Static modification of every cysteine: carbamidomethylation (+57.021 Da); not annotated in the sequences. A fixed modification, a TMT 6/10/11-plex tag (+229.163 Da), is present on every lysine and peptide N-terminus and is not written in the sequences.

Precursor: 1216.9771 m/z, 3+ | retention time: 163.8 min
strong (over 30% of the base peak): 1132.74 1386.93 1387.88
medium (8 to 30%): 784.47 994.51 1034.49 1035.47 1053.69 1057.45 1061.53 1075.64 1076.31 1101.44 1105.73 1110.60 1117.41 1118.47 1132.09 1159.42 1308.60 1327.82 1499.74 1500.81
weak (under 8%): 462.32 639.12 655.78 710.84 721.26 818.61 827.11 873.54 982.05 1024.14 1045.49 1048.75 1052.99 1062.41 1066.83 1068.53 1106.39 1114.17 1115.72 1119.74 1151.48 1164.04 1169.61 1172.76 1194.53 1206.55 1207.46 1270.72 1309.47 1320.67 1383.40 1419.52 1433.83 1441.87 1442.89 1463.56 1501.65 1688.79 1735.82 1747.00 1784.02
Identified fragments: 1386.93 = y14, 1387.88 = y14 isotope, 1034.49 = y10, 1075.64 = b18^2+, 784.47 = b6, 1105.73 = y11, 994.51 = b8, 1499.74 = y15, 1308.60 = b23^2+, 1132.09 = b19^2+, 1500.81 = y15 isotope, 1035.47 = y10 isotope, 1270.72 = y24-H2O^2+, 1206.55 = b10, 1207.46 = b10 isotope, 1747.00 = y17-H2O, 1784.02 = b15
Best candidate: GGPLTEPLPDITSYLTQHLPALAPSSATMGEVR 90%
Formula: C159[13C]4H263N40[15N]O51S
Calculated monoisotopic mass: 3647.9072 Da
Precursor mass error: +0.6 ppm
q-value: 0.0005
Protein: ABC transporter H family member 2 (PAPYR_7262, A0ABQ8UHH4)
Species: Paratrimastix pyriformis
Precursor neutral mass: 3647.909 Da
Order not fixed by the main ion series: G1-E6, P7-L8, P9-D10, I11-L15, T16-H18, P20-L22, P24-R33

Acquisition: This sample is of Paratrimastix pyriformis origin. Recorded for this sample: material: cells; tmt channels: differential centrifugation subcellular fractions (LOPIT). The digest was prepared with trypsin. Spectra were acquired by CID fragmentation; the instrument was Orbitrap Fusion. Fragment tolerance: 0.5 m/z.